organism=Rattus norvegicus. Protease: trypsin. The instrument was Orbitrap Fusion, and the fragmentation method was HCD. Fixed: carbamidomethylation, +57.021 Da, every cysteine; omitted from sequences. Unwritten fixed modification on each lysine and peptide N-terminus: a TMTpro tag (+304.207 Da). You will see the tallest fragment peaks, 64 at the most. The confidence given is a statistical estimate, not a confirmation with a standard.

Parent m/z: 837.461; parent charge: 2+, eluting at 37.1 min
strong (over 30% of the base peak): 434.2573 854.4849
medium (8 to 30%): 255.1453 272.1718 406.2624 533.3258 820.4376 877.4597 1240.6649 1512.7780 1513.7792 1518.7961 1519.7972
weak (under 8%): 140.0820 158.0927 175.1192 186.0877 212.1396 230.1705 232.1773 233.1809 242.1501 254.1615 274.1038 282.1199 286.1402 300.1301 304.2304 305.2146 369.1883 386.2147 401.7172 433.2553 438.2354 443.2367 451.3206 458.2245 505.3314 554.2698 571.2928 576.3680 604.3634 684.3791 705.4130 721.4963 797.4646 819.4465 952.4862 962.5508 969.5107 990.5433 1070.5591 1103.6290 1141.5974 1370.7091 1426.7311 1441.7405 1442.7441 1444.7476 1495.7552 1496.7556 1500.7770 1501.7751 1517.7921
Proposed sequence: EVATDGLLQGNPR [almost certain, 99%]
Mods: only the fixed ones
Chemical formula: C65[13C]7H121N19[15N]2O24
Calculated mass: 1672.9069 Da
Bonds covered: 12 of 12
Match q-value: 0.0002
From protein: peptidylprolyl isomerase (Fkbp15, A0A8I6A7U0)
Position in protein: 1079-1091
Protein's organism: Rattus norvegicus
Assignments:
854.48	y8
434.26	b1
255.15	y2-NH3
272.17	y2
533.33	b2
877.46	b6
820.44	b5
1240.66	y12
406.26	a1
1141.60	y11
990.54	b7
369.19	y3-NH3
443.24	y4
604.36	b3
175.12	y1
969.51	y9
305.21	tag ion
1070.56	y10
505.33	a2
684.38	y6
571.29	y5
158.09	y1-NH3
242.15	int(LQ)
962.55	a7
300.13	int(QGN)
554.27	y5-NH3
705.41	b4
1103.63	b8
952.49	y9-NH3
286.14	int(DGL)
186.09	int(QG)
797.46	y7
386.21	y3
254.16	y2-H2O
274.10	int(TDG)
576.37	a3